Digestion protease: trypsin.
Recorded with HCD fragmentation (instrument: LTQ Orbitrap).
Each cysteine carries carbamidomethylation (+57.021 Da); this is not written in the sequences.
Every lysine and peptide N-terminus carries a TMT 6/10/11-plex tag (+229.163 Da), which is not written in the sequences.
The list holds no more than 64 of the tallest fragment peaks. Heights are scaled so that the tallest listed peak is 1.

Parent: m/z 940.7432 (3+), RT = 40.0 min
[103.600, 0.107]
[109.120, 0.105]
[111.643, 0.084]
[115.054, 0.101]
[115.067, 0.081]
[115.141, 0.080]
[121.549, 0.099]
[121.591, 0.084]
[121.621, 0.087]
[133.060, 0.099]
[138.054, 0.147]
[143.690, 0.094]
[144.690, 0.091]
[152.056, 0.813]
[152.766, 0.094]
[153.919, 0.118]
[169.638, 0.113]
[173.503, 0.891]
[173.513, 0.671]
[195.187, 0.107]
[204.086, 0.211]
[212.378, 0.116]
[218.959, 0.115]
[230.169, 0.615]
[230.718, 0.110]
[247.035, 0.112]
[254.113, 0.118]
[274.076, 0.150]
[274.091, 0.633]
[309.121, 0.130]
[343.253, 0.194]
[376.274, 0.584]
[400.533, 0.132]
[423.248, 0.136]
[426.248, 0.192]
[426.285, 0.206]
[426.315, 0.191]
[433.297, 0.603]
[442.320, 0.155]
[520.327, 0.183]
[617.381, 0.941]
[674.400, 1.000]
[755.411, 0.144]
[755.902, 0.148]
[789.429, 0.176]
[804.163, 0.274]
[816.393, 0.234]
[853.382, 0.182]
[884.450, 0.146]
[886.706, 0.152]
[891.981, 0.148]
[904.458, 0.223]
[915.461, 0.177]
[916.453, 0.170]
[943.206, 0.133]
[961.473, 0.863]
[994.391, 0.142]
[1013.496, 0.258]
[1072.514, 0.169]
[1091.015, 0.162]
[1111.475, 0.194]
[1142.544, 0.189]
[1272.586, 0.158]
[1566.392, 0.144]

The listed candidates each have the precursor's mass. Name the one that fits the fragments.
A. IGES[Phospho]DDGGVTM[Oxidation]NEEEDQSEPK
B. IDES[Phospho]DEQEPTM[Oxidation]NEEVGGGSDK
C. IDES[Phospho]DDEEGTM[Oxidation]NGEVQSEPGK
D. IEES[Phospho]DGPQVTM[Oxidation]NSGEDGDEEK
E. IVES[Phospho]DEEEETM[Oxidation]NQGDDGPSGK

Answer: E, IVES[Phospho]DEEEETM[Oxidation]NQGDDGPSGK. b and y ions matched to peaks: 2 for A, 2 for B, 3 for C, 2 for D and 12 for E.

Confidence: 99%
Peak identities: 230.17 = cleaved tag; 343.25 = b(1); 376.27 = y(1); 433.30 = y(2); 442.32 = b(2); 520.33 = y(3); 617.38 = y(4); 674.40 = y(5); 755.41 = b(5)-H3PO4; 789.43 = y(6); 853.38 = b(5); 884.45 = b(6)-H3PO4; 904.46 = y(7); 961.47 = y(8); 1013.50 = b(7)-H3PO4; 1072.51 = y(9)-NH3; 1111.48 = b(7); 1142.54 = b(8)-H3PO4